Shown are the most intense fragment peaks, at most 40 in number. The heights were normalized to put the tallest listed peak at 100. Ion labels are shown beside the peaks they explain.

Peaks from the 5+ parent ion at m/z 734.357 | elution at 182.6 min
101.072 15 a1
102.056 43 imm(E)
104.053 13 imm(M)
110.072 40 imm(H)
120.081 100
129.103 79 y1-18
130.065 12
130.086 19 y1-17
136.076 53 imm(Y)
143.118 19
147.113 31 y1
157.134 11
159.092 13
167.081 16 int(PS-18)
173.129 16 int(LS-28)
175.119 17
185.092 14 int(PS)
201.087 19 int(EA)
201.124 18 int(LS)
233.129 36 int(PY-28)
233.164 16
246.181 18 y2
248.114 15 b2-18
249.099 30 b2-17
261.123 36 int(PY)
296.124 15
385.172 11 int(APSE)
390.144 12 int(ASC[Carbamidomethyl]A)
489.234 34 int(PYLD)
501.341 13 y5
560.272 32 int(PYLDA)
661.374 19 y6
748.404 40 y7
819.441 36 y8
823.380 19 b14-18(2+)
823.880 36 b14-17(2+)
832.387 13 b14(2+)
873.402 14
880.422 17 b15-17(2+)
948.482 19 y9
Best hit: QHNDEC[Carbamidomethyl]KHLLSLMGIPYLDAPSEAEASC[Carbamidomethyl]AALVK
Conf.: 90%
Chemical formula: C157H251N43O52S3 | Organism: Homo sapiens | Stretches of unproven order: Q1-G14, I15-A24, A29-L31

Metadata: Organism(s): Homo sapiens. Recorded for this sample: material: peripheral blood mononuclear cells; treatment: untreated control; extract: nuclear proteins; method: Q Exactive LC-MS/MS. Protease: trypsin. The fragments were produced by HCD.